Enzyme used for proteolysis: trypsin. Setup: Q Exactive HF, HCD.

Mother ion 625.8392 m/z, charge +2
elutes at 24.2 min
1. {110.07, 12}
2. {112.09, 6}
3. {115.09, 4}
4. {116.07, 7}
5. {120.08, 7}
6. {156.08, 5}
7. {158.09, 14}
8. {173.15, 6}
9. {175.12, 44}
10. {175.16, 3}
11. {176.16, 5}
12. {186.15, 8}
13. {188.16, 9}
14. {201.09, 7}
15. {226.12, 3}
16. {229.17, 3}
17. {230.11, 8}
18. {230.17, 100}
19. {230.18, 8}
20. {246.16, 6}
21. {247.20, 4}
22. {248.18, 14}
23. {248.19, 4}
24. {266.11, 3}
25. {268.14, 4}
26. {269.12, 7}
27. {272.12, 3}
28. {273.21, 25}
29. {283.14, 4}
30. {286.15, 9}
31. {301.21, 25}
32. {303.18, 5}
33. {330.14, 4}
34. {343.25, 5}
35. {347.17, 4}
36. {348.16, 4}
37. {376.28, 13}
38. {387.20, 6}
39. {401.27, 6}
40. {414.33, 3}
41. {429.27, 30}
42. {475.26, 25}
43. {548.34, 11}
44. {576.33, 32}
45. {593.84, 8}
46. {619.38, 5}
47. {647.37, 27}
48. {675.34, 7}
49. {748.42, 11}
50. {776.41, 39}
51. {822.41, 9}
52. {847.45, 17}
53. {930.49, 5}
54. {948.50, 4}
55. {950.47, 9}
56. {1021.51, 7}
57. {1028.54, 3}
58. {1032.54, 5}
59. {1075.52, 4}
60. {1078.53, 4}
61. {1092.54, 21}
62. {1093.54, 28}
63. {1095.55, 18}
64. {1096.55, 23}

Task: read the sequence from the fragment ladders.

A neutral mass of 1249.664 Da follows from the precursor at m/z 625.8392 with charge 2+.

The y series goes from the C-terminus, and its starting value is water plus a proton (19.018):
y1 175.12: +156.10 = R
y2 303.18: +128.06 = Q
y4 475.26: +172.08 = tentatively A + T, order unknown
y6 675.34: +200.08 = tentatively A + E, order unknown
y7 822.41: +147.07 = F
y8 950.47: +128.06 = Q
Step from the last y ion to MH+: 300.20 = A with the terminal +229.16

b fragments, read from the N-terminus, starting with one proton (1.007):
b1 301.21: +300.20 = A with the terminal +229.16
b2 429.27: +128.06 = Q
b3 576.33: +147.06 = F
b4 647.37: +71.04 = A
b5 776.41: +129.04 = E
b6 847.45: +71.04 = A
b7 948.50: +101.05 = T
Taking water and the last b ion from MH+ leaves 284.16 = tentatively Q + R, order unknown

Match: [TMT6plex]-AQFAEATQR, calculated mass 1249.662 Da.

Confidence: 0.99
Peak annotations: 175.12 (y1), 303.18 (y2), 475.26 (y4), 675.34 (y6), 822.41 (y7), 950.47 (y8), 301.21 (b1), 429.27 (b2), 576.33 (b3), 647.37 (b4), 776.41 (b5), 847.45 (b6), 948.50 (b7), 158.09 (y1-NH3), 286.15 (y2-NH3), 387.20 (y3-NH3), 930.49 (b7-H2O), 273.21 (a1), 401.27 (a2), 548.34 (a3), 619.38 (a4), 748.42 (a5), 201.09 (int. AE), 230.11 (int. TQ), 272.12 (int. AEA), 330.14 (int. FAE-H2O), 347.17 (int. QFA), 348.16 (int. FAE), 112.09 (Imm-R-NH3), 120.08 (Imm-F), 230.17 (intact tag)